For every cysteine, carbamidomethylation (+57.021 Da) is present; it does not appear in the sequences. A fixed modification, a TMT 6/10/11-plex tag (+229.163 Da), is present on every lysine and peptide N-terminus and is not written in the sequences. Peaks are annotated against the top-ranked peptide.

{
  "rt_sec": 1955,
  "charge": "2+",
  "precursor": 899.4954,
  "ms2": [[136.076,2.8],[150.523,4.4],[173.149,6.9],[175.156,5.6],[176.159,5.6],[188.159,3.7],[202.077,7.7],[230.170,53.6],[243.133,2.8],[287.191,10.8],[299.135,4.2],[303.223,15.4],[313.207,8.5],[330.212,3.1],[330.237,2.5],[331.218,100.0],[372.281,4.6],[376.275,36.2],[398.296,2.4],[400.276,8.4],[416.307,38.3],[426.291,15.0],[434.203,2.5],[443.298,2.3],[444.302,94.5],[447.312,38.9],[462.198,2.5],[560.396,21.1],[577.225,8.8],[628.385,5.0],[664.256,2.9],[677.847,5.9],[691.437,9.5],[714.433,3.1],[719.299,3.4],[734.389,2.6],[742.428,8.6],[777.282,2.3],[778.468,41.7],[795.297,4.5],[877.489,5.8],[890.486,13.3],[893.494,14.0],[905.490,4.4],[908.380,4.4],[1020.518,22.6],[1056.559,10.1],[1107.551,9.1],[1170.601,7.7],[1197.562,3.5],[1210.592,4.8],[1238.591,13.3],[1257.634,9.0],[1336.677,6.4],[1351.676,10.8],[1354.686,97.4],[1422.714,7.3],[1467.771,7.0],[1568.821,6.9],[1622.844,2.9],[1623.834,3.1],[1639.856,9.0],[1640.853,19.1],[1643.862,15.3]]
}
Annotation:
376.275 → y1 +K
447.312 → y2 +A
560.396 → y3 +I
691.437 → y4 +M
778.468 → y5 +S
893.494 → y6 +D
1056.559 → y7 +Y
1170.601 → y8 +N
1257.634 → y9 +S
1354.686 → y10 +P
677.847 → y10^2
1467.771 → y11 +I
734.389 → y11^2
331.218 → b1 +T
444.302 → b2 +I
628.385 → b4 +PS
742.428 → b5 +N
905.490 → b6 +Y
1020.518 → b7 +D
1107.551 → b8 +S
1238.591 → b9 +M
1351.676 → b10 +I
1422.714 → b11 +A
1336.677 → y10-18
426.291 → b2-18
303.223 → a1
416.307 → a2
714.433 → a5
1210.592 → a9
890.486 → parent-18^2
299.135 → internal PSN
462.198 → internal PSNY
577.225 → internal PSNYD
664.256 → internal PSNYDS
136.076 → immonium Y
230.170 → cleaved tag
Top hit: TIPSNYDSMIAK (99%)
Theoretical neutral mass: 1796.9748 Da; Explained intensity: 82%; Cleavages seen: 11 of 11; Order not fixed by the main ion series: none

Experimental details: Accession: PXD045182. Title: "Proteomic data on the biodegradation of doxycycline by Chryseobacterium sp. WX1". Sample origin: Chryseobacterium sp. P567. Sample conditions: strain: WX1; material: cells; time: 24 h; medium: doxycycline degradation medium. Peptides were produced with trypsin as the protease. Measured on Orbitrap Exploris 480 (HCD).